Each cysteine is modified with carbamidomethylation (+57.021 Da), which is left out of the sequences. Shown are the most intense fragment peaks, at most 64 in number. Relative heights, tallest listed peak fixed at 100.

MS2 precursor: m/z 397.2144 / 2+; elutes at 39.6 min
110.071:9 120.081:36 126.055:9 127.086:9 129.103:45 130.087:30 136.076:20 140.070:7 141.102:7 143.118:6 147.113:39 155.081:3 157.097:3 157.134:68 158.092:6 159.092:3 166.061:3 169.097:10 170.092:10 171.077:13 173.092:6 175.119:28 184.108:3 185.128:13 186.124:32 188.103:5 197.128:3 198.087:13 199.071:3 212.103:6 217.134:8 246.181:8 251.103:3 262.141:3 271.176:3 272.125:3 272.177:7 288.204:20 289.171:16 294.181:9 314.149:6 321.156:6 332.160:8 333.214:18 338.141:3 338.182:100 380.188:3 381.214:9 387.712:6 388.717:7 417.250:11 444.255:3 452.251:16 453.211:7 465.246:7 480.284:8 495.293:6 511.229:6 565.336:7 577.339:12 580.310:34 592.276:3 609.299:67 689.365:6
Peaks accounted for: y(1) +R = 175.119, y(2) +Y = 338.182, y(3) +D = 453.211, y(5) +GV = 609.299, b(2) +AL = 185.128, y(1)-NH3 = 158.092, y(2)-NH3 = 321.156, y(5)-NH3 = 592.276, a(2) = 157.134, internal-GVD = 272.125, immonium Y = 136.076
Top hit: ALGVDYR, confident
Modifications: none | Error: +1.6 ppm | Cleavages seen: 4 of 6 | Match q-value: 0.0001 | Source protein: Dihydrolipoyl dehydrogenase (LOC544237, Q8GT30)

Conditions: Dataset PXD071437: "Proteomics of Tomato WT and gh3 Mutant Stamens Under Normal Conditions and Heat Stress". The sample analysed here came from Solanum lycopersicum. The sample: strain: Micro-Tom; material: stamens from 10 mm floral buds. Protein digestion was performed with trypsin. Tandem mass spectra were obtained on Q Exactive.